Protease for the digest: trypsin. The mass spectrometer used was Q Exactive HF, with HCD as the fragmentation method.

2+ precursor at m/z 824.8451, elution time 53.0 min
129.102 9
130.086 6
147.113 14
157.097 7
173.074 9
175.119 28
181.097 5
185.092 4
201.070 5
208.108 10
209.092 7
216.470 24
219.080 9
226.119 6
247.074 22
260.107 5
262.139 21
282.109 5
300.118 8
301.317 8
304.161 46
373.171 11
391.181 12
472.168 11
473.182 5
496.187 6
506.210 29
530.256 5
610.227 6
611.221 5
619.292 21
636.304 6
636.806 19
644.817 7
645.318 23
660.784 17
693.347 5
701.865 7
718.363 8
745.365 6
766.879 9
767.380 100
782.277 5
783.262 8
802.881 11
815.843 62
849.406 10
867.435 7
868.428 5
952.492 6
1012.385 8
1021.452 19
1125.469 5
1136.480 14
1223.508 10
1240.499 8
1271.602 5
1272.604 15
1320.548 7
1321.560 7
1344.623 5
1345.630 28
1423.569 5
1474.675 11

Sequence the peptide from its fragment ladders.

The precursor m/z of 824.8451 at charge 2+ translates to a neutral mass of 1647.676 Da.

The y series is read from the C-terminus and starts from water plus a proton (19.018):
y1 147.113: +128.095 = K
y2 262.139: +115.026 = D
y3 391.181: +129.042 = E
y4 506.210: +115.029 = D
y5 619.292: +113.082 = L/I
y6 718.363: +99.071 = V
y7 849.406: +131.043 = M
y9 1021.452: +172.046 = possibly D + G
y10 1136.480: +115.028 = D
y11 1223.508: +87.028 = S
y13 1423.569: +200.061 = possibly A + E, or C + P
End of the y ladder to MH+: 225.11 = possibly P + Q

Reading, N- to C-terminus: <225.11><200.061>SD<172.046>MVLDEDK (unresolved stretches are given as masses). Read L as L or I.

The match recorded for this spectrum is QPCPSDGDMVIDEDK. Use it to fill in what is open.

Gap 225.11 -> QP (225.111)
Gap 200.061 -> CP (200.062)
Gap 172.046 -> GD (172.048)
Calculated mass 1647.676 Da; observed 1647.676 Da.

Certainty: secure
Peak labels: 147.113 is y1, 262.139 is y2, 391.181 is y3, 506.210 is y4, 619.292 is y5, 718.363 is y6, 849.406 is y7, 1021.452 is y9, 1136.480 is y10, 1223.508 is y11, 660.784 is y12^2+, 1423.569 is y13, 226.119 is b2, 129.102 is y1-18, 130.086 is y1-17, 373.171 is y3-18, 208.108 is b2-18, 209.092 is b2-17, 496.187 is b5-17, 610.227 is b6-18, 782.277 is b8-18, 783.262 is b8-17, 1012.385 is b10-18, 1125.469 is b11-18, 1240.499 is b12-18, 815.843 is precursor-18^2+, 157.097 is PS-28 internal, 173.074 is PC-28 internal, 185.092 is PS internal, 201.070 is PC internal, 219.080 is DM-28 internal, 247.074 is DM internal, 282.109 is PSD-18 internal, 300.118 is PSD internal, 472.168 is PSDGD internal